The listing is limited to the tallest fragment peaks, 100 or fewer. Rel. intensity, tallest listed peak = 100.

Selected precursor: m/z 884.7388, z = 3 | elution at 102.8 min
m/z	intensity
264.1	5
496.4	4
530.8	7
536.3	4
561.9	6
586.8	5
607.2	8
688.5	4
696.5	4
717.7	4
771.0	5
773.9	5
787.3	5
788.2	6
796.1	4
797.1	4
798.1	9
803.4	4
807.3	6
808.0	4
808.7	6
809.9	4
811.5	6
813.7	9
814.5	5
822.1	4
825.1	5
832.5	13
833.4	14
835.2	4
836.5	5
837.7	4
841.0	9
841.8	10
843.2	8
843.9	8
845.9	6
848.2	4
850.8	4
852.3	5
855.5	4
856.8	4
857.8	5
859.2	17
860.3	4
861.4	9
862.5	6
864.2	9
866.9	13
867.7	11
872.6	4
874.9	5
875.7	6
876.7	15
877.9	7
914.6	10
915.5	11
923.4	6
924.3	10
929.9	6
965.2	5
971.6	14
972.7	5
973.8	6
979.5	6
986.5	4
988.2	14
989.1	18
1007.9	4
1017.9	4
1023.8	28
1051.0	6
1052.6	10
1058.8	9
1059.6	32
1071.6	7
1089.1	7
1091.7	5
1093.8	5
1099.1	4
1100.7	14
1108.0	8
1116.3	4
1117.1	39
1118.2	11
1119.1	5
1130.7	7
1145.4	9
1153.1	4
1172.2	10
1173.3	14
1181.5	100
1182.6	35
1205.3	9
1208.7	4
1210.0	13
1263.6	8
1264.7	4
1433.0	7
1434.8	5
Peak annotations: 1059.6 y9; 859.2 y14++; 923.4 y15++; 988.2 y16++; 1023.8 y17++; 1058.8 y18++; 1181.5 y20++; 536.3 b4; 607.2 b5; 807.3 b7; 845.9 b14++; 1210.0 b20++; 914.6 y15-H2O++; 264.1 a2
Top candidate: [Carbamidomethyl]-AYEDAAEEFHPYIPFFATFDSK [0.70]
Measured neutral mass: 2651.195 Da

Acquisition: In terms of species, the sample is from Mus musculus. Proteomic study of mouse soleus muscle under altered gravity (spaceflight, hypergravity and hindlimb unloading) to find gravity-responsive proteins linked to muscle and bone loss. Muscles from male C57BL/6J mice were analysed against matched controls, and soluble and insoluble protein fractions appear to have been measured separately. Peptides were produced with trypsin as the protease. MS2 spectra: CID, acquired on LTQ Orbitrap Elite. Fragment tolerance: 0.5 m/z.